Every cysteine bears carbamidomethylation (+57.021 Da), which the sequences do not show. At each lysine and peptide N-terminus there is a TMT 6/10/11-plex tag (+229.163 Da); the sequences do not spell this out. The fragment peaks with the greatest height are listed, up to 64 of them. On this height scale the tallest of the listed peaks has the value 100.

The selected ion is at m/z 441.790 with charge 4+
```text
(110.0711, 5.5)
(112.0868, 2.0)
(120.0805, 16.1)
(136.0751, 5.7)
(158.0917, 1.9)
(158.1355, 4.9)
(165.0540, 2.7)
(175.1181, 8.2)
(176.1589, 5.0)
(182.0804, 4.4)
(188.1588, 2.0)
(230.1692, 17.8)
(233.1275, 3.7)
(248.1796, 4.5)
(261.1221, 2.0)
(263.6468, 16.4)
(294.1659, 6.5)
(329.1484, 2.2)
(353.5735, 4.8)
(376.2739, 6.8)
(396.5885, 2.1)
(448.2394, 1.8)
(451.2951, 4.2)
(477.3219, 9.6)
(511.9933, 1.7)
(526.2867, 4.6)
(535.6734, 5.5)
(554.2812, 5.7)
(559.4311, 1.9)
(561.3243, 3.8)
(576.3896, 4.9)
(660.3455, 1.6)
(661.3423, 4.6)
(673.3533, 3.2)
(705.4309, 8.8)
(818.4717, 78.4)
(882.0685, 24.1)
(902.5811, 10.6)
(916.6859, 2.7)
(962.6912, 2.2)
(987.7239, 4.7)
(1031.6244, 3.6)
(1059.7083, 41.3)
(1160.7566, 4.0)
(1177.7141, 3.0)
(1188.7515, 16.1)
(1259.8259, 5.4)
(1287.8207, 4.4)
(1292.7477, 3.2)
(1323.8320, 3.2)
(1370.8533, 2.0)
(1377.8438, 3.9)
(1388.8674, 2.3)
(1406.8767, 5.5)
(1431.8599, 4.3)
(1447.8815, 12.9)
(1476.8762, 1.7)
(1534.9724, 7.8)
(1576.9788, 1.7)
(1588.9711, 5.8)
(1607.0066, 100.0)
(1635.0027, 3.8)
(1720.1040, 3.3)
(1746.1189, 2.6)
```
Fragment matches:
whole tag 230.1692
y1+ 376.2739
y2+ 477.3219
a1+ 559.4311
y3+ 576.3896
y4+ 705.4309
a2+ 916.6859
b3+ 1059.7083
a4+ 1160.7566
y6+ 1177.7141
b4+ 1188.7515
a5+ 1259.8259
b5+ 1287.8207
b6-H2O+ 1370.8533
b6+ 1388.8674
ID: KKDEVTK (very strong)
Mods: only the fixed ones
Formula: C68[13C]16H146N14[15N]4O21
Monoisotopic mass: 1763.1328 Da
Explained intensity: 24%
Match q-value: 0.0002
Protein: Dynein regulatory complex subunit 7 (NEMVEDRAFT_v1g243403, A7S7N9)
Protein positions: 181-187
Taxon: Nematostella vectensis
Measured neutral mass: 1763.131 Da

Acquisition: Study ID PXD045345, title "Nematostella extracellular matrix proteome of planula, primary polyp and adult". Species of origin: Nematostella vectensis. Sample conditions: material: decellularized mesoglea (extracellular matrix). For digestion, trypsin was used. Tandem mass spectra were obtained on Q Exactive.